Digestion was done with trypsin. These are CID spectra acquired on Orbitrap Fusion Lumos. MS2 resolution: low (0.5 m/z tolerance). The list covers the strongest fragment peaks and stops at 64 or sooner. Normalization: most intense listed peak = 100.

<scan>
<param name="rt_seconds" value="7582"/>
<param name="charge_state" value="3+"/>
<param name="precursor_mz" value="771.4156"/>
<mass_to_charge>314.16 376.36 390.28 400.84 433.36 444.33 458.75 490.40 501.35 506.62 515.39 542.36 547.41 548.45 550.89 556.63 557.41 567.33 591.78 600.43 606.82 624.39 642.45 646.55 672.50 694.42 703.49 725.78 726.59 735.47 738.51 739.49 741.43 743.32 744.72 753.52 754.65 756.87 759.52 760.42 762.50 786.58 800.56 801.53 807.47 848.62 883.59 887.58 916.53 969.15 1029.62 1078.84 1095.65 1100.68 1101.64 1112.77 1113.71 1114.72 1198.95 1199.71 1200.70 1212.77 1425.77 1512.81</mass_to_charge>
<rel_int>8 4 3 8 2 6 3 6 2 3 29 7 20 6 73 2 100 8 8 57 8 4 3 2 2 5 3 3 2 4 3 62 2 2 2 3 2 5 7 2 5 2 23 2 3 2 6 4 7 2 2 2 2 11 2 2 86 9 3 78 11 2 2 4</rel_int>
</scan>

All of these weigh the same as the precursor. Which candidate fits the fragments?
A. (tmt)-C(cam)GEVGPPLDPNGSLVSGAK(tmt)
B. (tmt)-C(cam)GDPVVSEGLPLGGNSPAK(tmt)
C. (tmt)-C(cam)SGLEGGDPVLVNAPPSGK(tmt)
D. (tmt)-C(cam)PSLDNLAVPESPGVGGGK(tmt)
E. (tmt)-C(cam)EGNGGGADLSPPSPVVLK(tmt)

D
Matches (b and y ions) = 3 for A, 3 for B, 4 for C, 22 for D and 4 for E.

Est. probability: 0.99
Interpreted peaks: 376.36 is y_1+, 390.28 is b_1+, 400.84 is y_7++, 433.36 is y_2+, 444.33 is y_8++, 490.40 is y_3+, 515.39 is b_7++, 547.41 is y_4+, 550.89 is b_8++, 557.41 is y_10++, 600.43 is b_9++, 606.82 is y_11++, 642.45 is y_12++, 646.55 is y_5+, 703.49 is y_6+, 756.87 is b_12++, 800.56 is y_7+, 801.53 is y_7+ isotope, 883.59 is b_15++, 887.58 is y_8+, 916.53 is b_6+, 969.15 is b_18++, 1029.62 is b_7+, 1095.65 is y_10-H2O+, 1100.68 is b_8+, 1101.64 is b_8+ isotope, 1113.71 is y_10+, 1114.72 is y_10+ isotope, 1199.71 is b_9+, 1200.70 is b_9+ isotope, 1212.77 is y_11+, 1425.77 is b_11+, 1512.81 is b_12+